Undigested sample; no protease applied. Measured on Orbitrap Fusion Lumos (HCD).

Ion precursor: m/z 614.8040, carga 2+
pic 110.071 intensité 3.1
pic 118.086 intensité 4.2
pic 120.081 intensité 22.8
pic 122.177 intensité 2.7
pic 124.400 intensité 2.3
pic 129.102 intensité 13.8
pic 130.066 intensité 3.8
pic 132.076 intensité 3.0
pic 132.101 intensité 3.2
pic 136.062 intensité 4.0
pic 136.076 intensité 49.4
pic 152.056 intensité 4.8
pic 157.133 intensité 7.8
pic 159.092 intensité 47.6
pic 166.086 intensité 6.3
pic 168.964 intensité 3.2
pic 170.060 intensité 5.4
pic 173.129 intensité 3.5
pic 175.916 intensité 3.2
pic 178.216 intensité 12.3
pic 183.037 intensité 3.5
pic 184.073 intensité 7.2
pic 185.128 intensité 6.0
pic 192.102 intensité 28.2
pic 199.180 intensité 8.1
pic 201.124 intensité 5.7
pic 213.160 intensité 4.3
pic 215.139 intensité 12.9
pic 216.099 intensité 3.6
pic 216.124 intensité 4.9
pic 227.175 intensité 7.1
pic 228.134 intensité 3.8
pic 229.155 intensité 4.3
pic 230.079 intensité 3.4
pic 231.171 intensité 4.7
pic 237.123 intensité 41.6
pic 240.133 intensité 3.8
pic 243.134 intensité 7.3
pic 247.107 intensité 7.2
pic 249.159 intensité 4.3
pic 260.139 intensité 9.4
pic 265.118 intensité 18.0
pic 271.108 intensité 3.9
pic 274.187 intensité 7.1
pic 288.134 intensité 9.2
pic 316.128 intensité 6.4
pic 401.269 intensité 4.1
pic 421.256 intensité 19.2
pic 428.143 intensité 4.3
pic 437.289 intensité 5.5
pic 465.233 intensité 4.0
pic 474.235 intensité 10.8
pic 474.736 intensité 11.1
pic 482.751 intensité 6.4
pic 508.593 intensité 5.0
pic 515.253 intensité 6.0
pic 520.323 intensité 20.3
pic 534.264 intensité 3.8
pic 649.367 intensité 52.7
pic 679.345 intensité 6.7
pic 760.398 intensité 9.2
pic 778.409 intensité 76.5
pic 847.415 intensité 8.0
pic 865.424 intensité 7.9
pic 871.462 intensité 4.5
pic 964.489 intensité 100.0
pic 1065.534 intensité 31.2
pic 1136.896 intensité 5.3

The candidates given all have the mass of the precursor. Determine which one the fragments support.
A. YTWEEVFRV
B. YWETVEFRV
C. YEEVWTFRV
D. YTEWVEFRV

Option A. Count the b and y ions that match: 10 for A, 5 for B, 4 for C and 8 for D.

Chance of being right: 0.99
Fragment assignments: 118.086 (y1), 274.187 (y2), 421.256 (y3), 520.323 (y4), 649.367 (y5), 778.409 (y6), 964.489 (y7), 482.751 (y7++), 1065.534 (y8), 265.118 (b2), 760.398 (y6-H2O), 474.235 (y7-NH3++), 247.107 (b2-H2O), 237.123 (a2), 260.139 (int. TW-CO), 288.134 (int. TW), 316.128 (int. WE), 120.081 (immonium F), 136.076 (immonium Y), 159.092 (immonium W), 474.736 (y7-NH3++ M+1)